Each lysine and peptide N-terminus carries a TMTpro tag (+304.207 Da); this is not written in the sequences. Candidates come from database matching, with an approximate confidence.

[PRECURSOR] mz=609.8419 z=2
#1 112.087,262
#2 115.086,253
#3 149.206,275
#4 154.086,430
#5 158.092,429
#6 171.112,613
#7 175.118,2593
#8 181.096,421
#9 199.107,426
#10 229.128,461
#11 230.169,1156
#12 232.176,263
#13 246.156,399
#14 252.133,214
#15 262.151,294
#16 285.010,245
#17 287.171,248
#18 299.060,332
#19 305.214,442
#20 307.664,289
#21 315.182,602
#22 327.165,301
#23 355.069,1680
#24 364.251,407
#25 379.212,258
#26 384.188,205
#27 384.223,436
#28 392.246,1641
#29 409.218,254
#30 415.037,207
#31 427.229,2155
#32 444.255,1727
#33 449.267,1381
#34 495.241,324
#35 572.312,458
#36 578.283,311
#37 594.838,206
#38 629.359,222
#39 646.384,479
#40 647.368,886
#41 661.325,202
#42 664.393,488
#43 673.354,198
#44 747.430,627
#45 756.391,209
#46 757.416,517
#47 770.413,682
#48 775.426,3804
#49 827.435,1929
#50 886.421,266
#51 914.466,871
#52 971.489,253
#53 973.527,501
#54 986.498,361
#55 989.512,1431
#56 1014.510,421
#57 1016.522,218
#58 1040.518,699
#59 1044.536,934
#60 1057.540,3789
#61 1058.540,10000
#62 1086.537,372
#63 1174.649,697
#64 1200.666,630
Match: SGPTQPTAR
ID confidence: 99%
Molecular formula: C45[13C]7H88N14[15N]2O17; Error: +0.3 ppm; Cleavages seen: 6 of 8; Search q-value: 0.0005; Source protein: Microtubule-associated protein 1S (Map1s, Q8C052); Position in protein: 507-515; Precursor neutral mass: 1217.669 Da; Residues whose order the peaks leave open: P3-T4, P6-T7
Peak labels:
m/z 112.087: imm R-NH3
m/z 158.092: y1-NH3
m/z 175.118: y1
m/z 229.128: y2-NH3
m/z 246.156: y2
m/z 305.214: whole tag
m/z 327.165: int. PTQ
m/z 364.251: a1
m/z 384.188: int. GPTQ
m/z 392.246: b1
m/z 427.229: y4-NH3
m/z 444.255: y4
m/z 449.267: b2
m/z 572.312: y5
m/z 629.359: b4-H2O
m/z 647.368: b4
m/z 747.430: a5
m/z 757.416: b5-H2O
m/z 770.413: y7
m/z 775.426: b5
m/z 827.435: y8
m/z 973.527: b7

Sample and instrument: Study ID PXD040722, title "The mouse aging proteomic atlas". The sample was obtained from Mus musculus. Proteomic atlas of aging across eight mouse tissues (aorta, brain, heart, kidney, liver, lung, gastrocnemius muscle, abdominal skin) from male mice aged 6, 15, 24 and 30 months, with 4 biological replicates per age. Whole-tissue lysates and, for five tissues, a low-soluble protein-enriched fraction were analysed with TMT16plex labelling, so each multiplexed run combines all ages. Sample conditions: strain: C57BL/6J; genotype: wild type; mixed in run: ages 6, 15, 24 and 30 months. The protease used was trypsin. The instrument in this experiment was Orbitrap Fusion Lumos.